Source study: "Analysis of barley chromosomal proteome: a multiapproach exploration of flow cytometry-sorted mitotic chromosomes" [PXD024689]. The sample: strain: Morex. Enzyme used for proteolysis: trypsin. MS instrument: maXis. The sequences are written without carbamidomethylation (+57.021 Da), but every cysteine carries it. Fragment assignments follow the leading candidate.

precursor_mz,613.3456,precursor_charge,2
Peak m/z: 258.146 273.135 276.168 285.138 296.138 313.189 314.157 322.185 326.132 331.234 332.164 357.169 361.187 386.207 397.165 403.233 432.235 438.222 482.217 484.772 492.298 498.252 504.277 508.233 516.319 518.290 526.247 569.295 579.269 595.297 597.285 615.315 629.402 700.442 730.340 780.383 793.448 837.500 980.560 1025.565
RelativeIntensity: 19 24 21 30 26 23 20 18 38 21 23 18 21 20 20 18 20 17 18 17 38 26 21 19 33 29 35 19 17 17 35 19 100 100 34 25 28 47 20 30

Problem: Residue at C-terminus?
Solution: It is arginine (R).

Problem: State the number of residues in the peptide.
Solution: The peptide has 11 residues.

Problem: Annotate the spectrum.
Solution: {"y3+": 403.233, "y4+": 516.319, "y5+": 629.402, "y6+": 700.442, "y7+": 837.500, "y8++": 484.772, "y9+": 1025.565, "b3+": 258.146, "b5+": 526.247, "b6+": 597.285, "y3-NH3+": 386.207, "y9-H2O++": 504.277, "b5-H2O+": 508.233, "b6-H2O+": 579.269, "a5+": 498.252, "internal GMH": 326.132, "internal GMHA": 397.165}

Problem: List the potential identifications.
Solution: SIGMHALLLDR
Match confidence: 99%
Lower-ranked matches: none
Probable second peptide in the scan: HSAWLGGAILAK [z=2] - b3+ 296.138, y3+ 331.234, b4+ 482.217, b8+ 780.383